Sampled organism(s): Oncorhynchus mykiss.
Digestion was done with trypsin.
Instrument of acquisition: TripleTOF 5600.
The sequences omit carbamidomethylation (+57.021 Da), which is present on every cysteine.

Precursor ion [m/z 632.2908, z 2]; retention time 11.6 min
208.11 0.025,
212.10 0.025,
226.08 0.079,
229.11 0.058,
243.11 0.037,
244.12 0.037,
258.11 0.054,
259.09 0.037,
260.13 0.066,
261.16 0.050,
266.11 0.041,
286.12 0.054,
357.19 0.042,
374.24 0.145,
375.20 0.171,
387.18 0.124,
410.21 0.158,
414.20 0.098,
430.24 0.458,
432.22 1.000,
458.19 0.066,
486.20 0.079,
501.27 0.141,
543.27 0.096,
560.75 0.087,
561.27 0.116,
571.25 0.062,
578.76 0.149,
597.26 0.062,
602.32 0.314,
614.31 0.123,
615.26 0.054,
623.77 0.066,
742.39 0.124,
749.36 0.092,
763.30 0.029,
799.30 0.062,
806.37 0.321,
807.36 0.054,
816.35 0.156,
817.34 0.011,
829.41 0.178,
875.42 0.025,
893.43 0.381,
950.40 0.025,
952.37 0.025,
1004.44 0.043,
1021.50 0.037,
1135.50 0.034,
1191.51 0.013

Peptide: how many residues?
The peptide is 13 residues long.

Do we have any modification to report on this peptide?
Yes, record oxidation on M7.

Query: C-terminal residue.
Arginine [R].

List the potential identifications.
GANQSGM[Oxidation]TAPGTR - 0.99

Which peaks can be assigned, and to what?
430.24 = y4, 501.27 = y5, 602.32 = y6, 749.36 = y7, 806.37 = y8, 1135.50 = y11, 243.11 = b3, 458.19 = b5, 763.30 = b8, 829.41 = y9-CH4SO, 1004.44 = y10-NH3, 226.08 = b3-NH3, 623.77 = prec-NH3^2

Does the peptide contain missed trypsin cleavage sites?
There are none.